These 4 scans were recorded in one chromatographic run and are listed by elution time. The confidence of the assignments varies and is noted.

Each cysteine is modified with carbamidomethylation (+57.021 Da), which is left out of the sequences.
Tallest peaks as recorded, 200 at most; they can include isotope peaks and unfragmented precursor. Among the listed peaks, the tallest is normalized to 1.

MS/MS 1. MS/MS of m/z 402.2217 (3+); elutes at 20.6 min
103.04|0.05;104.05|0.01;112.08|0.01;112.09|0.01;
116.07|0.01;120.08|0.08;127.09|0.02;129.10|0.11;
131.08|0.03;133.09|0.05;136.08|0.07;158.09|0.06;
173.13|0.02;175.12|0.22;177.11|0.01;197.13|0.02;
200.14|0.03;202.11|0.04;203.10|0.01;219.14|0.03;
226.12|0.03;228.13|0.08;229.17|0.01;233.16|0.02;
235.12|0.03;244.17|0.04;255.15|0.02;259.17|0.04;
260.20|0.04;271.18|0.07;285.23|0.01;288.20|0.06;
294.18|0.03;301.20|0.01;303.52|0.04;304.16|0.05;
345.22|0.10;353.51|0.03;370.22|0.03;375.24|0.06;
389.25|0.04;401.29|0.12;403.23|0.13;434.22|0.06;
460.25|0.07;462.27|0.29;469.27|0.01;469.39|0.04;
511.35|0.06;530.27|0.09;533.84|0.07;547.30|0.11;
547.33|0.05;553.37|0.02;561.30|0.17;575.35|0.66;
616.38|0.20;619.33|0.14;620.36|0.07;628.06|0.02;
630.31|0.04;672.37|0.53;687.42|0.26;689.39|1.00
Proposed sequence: no confident match

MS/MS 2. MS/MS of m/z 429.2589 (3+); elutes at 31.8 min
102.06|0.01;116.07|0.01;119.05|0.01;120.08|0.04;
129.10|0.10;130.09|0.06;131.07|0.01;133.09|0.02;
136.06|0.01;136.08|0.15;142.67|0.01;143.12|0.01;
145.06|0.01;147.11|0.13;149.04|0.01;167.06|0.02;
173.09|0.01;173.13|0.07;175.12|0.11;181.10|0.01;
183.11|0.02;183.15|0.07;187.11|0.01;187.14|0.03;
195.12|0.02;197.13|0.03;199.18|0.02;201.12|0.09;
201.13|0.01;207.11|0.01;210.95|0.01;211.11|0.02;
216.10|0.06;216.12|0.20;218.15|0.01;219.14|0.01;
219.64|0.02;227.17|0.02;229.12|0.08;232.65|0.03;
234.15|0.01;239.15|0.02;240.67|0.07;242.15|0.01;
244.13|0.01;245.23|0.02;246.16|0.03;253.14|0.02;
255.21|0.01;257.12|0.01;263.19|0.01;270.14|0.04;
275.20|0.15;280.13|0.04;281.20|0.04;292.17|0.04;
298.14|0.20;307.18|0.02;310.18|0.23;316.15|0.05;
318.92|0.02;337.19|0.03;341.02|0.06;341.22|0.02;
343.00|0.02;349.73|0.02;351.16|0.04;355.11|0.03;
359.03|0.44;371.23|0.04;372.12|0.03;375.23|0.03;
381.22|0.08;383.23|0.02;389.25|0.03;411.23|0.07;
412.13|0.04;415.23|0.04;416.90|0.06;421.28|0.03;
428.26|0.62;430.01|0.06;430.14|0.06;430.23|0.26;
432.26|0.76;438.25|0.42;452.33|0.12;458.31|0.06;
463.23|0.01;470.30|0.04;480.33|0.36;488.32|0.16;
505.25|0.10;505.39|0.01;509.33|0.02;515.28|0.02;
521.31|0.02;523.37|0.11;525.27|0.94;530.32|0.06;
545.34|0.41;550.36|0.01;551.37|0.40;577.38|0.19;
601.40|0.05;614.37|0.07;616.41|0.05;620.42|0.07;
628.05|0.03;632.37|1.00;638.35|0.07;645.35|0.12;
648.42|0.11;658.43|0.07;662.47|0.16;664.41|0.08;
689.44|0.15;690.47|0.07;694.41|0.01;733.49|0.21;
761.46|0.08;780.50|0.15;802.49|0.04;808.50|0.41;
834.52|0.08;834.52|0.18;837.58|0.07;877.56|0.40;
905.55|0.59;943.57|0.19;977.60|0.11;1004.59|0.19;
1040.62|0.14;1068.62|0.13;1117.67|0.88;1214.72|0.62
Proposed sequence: APLRLPISGAYK
Conf.: 99%
Matched intensity: 37%; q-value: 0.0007
Labelled peaks: 525.27 is y5, 1117.67 is y10, 1214.72 is y11, 905.55 is b9, 877.56 is a9, 551.37 is b5, 480.33 is PLRL internal, 310.18 is y2, 577.38 is PLRLP internal, 1004.59 is y9, 136.08 is imm. Y, 147.11 is y1, 523.37 is a5, 648.42 is b6, 129.10 is y1-H2O, 638.35 is y6, 620.42 is a6, 690.47 is PLRLPI internal, 216.10 is SGA internal, 130.09 is y1-NH3, 292.17 is y2-H2O, 219.64 is b4++, 211.11 is y4-NH3++

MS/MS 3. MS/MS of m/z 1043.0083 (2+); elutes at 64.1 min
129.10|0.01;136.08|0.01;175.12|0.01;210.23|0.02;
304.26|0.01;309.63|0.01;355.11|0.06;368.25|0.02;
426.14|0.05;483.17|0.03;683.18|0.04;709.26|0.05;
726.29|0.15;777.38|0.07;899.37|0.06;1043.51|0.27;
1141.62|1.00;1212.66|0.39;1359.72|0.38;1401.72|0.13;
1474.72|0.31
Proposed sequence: CPN(-nh3)AGKDFAPEEISAQVLR
Conf.: 40%
Labelled peaks: 1141.62 is y10, 1212.66 is y11, 1359.72 is y12, 726.29 is b7, 355.11 is b3, 426.14 is b4, 709.26 is b7-NH3, 483.17 is b5, 175.12 is y1

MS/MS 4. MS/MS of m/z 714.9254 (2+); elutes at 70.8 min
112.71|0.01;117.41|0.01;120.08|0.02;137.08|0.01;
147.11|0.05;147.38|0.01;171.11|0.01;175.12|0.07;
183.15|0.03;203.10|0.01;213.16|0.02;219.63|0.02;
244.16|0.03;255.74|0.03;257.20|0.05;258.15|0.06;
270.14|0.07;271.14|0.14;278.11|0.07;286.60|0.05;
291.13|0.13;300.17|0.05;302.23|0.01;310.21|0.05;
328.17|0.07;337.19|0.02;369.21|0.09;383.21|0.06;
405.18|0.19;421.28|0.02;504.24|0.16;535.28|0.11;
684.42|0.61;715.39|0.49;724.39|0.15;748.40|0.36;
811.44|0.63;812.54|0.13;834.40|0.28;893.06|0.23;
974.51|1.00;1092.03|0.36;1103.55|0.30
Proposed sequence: (fo)-VYNVLKPVLVEK
Conf.: 85%
Matched intensity: 20%; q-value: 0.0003; Protein match: NAD(P)-binding domain-containing protein (CHLRE_06g300700v5, A0A2K3DR14)
Labelled peaks: 684.42 is y6, 405.18 is b3, 504.24 is b4, 291.13 is b2, 258.15 is y2-H2O, 147.11 is y1, 310.21 is PVL internal

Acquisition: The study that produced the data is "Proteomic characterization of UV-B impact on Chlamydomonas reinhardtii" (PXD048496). The biological source of the sample is Chlamydomonas reinhardtii. Sample conditions: material: cells, membrane-enriched pellet; treatment: UV-B; time: 16 h; medium: High Salt Medium. The proteins underwent trypsin digestion. Analysis was carried out on Q Exactive HF.